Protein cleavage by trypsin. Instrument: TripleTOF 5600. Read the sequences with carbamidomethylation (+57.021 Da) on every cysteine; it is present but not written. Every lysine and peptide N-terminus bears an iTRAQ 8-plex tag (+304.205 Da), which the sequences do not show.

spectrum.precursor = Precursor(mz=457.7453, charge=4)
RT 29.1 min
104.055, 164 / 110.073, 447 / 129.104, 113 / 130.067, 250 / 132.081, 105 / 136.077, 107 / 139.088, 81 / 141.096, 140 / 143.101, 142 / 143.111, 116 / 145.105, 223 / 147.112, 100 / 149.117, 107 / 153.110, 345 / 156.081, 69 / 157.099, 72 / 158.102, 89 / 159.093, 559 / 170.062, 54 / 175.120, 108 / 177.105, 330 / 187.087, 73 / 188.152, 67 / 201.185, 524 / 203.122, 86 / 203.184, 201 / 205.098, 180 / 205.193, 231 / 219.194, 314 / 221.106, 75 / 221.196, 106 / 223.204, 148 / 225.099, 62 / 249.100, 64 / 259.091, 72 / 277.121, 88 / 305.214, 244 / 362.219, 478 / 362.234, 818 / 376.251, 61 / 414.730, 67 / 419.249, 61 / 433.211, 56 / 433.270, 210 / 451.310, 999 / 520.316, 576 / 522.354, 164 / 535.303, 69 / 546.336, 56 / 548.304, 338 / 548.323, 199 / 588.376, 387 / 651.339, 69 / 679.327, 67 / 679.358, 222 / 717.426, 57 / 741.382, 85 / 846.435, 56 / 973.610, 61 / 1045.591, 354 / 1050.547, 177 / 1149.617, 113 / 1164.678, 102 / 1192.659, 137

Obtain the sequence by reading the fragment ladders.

Precursor (4+) at m/z 457.7453: neutral mass 1826.952 Da.

Reading from the C-terminal end, the y series starts at water plus a proton (19.018):
y1 451.310: +432.292 = K(+304.21)
y2 588.376: +137.066 = H
y3 717.426: +129.050 = E
y ion 1050.547: +333.121 = a gap that could be M(+15.99) + W
y ion 1149.617: +99.070 = V
From the last y ion to the whole peptide (MH+): 678.34 = a gap, not read here

b-ion ladder, read starting at the N-terminus, from a single proton (1.007):
b1 362.234: +361.227 = G with the terminal +304.21
b2 548.323: +186.089 = W
b3 679.358: +131.035 = M

From these steps alone: GWMV<gap 333.121>EHK.

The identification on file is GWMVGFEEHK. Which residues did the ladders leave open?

Gap 333.121 -> GFE (333.132)
Calculated mass 1826.960 Da; observed 1826.952 Da.

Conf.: very high
Annotated peaks: M immonium at 104.06; H immonium at 110.07; W immonium at 159.09; cleaved tag at 305.21; b1 at 362.23; y4-H2O^2+ at 414.73; int VGFE at 433.21; y1 at 451.31; a2 at 520.32; b2 at 548.32; y2 at 588.38; b3 at 679.36; y3 at 717.43; y6 at 1050.55; y7 at 1149.62